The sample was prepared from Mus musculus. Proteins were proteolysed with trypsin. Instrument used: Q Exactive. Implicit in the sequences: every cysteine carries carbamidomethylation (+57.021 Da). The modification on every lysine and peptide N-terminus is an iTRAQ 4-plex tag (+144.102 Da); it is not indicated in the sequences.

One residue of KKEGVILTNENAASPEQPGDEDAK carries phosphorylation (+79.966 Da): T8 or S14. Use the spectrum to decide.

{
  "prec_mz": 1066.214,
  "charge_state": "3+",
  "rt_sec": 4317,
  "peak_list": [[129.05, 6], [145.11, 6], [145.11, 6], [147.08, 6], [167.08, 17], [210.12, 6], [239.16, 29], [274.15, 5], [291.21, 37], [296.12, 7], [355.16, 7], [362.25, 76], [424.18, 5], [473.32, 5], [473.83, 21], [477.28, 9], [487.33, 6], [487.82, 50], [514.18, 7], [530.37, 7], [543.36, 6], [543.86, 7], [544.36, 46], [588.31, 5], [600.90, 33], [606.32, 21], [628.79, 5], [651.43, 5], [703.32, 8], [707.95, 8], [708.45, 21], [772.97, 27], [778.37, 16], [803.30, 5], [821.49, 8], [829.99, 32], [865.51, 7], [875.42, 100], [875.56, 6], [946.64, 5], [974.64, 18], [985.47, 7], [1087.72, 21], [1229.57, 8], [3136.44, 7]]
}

S14 accounts for b9^2+ at 708.45, b10^2+ at 772.97 and b11^2+ at 829.99, which T8 cannot do. The modification is placed on S14, which gives KKEGVILTNENAAS(+79.97)PEQPGDEDAK.

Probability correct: 0.99
Peak labels: 145.11 [tag ion], 291.21 [y1], 355.16 [int(PEQ)], 362.25 [y2], 477.28 [y3], 487.82 [b5^2+], 514.18 [int(PGDED)], 544.36 [b6^2+], 588.31 [y4-18], 600.90 [b7^2+], 606.32 [y4], 651.43 [b8^2+], 708.45 [b9^2+], 772.97 [b10^2+], 778.37 [y6], 821.49 [b11-17^2+], 829.99 [b11^2+], 865.51 [b12^2+], 875.42 [y7], 875.56 [b4], 946.64 [a5], 974.64 [b5], 985.47 [y8-18], 1087.72 [b6], 1229.57 [y10]